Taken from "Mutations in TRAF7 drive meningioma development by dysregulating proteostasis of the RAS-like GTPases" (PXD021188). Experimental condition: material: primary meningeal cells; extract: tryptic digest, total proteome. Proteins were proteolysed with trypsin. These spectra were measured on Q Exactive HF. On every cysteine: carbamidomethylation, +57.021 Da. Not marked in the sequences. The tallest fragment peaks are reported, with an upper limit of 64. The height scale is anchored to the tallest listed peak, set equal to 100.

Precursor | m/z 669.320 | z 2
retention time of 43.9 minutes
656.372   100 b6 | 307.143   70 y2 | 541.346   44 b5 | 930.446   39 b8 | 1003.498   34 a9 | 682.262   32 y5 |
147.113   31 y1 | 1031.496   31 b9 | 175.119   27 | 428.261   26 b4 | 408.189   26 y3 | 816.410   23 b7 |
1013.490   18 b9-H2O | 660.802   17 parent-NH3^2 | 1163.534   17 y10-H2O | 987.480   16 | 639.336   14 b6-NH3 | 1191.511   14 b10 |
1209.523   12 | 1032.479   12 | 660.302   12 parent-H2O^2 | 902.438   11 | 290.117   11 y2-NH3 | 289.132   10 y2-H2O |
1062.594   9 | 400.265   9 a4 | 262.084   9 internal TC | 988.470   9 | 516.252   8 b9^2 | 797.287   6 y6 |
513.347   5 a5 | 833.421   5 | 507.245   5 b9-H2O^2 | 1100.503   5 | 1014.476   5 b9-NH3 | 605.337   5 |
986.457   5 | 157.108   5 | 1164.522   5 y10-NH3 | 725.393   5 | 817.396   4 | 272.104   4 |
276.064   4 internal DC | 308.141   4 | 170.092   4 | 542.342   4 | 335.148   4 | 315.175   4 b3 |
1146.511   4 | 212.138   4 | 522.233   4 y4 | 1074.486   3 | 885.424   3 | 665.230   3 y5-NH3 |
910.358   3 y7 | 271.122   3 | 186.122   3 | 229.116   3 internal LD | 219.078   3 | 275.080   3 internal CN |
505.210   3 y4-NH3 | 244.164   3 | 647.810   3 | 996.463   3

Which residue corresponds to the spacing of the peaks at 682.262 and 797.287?
Gap: 115.025 | Match: aspartate (D) | Residue mass: 115.027

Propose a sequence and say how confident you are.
{"RGTILDCNTCK": "very high, 99%"}

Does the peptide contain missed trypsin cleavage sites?
Total missed: 1 (after R1).

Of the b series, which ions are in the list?
b3, b4, b5, b6, b7, b8, b9 and b10.

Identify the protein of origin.
Integrin alpha-1 (ITGA1, P56199), residues 1056 to 1066.